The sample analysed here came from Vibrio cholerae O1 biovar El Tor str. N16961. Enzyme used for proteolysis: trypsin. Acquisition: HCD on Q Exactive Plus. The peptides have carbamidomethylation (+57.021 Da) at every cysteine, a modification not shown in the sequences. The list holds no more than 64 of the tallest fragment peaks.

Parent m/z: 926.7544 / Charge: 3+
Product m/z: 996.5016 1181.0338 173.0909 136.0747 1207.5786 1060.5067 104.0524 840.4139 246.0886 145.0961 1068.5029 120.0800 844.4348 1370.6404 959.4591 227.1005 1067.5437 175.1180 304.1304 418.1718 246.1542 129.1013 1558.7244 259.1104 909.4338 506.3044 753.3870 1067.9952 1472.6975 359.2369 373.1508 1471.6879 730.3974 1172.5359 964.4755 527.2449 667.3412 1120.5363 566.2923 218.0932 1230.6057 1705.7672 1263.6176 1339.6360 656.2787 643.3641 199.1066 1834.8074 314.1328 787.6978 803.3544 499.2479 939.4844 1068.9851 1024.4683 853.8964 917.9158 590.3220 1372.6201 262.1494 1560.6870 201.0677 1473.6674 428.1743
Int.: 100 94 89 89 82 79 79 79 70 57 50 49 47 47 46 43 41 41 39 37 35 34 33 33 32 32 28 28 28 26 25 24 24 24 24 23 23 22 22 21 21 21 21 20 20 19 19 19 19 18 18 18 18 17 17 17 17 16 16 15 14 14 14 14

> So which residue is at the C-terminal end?
R, arginine.

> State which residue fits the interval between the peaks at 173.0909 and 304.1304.
Delta = 131.0395; match: methionine (M) (residue mass 131.0405).

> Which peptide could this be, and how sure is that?
TAMNPESGGVEFSTYFTDNSHFIAR - 99%

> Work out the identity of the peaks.
175.1180 y1
246.1542 y2
359.2369 y3
506.3044 y4
643.3641 y5
730.3974 y6
844.4348 y7
959.4591 y8
1060.5067 y9
1207.5786 y10
1370.6404 y11
1471.6879 y12
1558.7244 y13
1705.7672 y14
1834.8074 y15
917.9158 y15++
1024.4683 y18++
1067.9952 y19++
1181.0338 y21++
173.0909 b2
304.1304 b3
418.1718 b4
145.0961 a2
199.1066 internal PE-CO
218.0932 internal MN-CO
227.1005 internal PE
246.0886 internal MN
314.1328 internal PES
428.1743 internal NPES
527.2449 internal PESGGV
104.0524 immonium M
120.0800 immonium F
136.0747 immonium Y
1068.5029 y19++ isotope
1472.6975 y12 isotope

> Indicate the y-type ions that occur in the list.
y1, y2, y3, y4, y5, y6, y7, y8, y9, y10, y11, y12, y13, y14, y15, y18, y19 and y21.

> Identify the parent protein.
Outer membrane protein beta-barrel domain-containing protein (VC_A0734, Q9KLK9), residues 40 to 64.